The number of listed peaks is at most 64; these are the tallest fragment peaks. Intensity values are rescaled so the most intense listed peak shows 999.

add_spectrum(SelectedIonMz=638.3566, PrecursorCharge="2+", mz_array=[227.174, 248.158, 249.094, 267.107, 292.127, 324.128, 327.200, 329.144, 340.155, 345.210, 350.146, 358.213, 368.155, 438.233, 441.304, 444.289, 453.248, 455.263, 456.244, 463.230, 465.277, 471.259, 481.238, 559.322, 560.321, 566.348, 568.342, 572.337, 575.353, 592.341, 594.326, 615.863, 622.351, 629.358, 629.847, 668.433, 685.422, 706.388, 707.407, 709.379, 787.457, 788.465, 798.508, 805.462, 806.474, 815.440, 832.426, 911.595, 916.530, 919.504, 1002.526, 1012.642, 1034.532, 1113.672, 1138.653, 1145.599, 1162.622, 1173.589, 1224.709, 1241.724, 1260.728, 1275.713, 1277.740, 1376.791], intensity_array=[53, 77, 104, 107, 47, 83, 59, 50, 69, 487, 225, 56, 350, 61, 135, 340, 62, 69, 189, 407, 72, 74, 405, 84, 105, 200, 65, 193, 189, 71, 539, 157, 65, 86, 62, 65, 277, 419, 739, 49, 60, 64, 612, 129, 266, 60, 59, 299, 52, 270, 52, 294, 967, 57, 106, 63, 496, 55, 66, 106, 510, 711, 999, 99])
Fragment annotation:
329.144 int(DNV)
444.289 y4
453.248 b4-H2O
471.259 b4
559.322 y5
629.358 p-H2O(2+)
629.847 p-NH3(2+)
706.388 y6
787.457 y7-H2O
805.462 y7
832.426 b7
919.504 y8
1002.526 b9
1034.532 y9
1145.599 y10-NH3
1162.622 y10
1275.713 p
Leading candidate: LKDNVFDGLVR
Estimated confidence: high
Modifications: none; Calculated monoisotopic mass: 1274.6983 Da; Precursor error: +0.3 ppm; Cleavages seen: 8 of 10; Species: Homo sapiens; Neutral mass: 1274.699 Da; Order taken from the database: G8-L9, V10-R11

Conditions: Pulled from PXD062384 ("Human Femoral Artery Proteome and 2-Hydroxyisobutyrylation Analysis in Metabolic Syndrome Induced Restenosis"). organism=Homo sapiens. Enzymatic digestion was performed using trypsin. Recorded on timsTOF Pro. Fragment peaks have been charge-reduced to 1+ wherever their charge could be determined.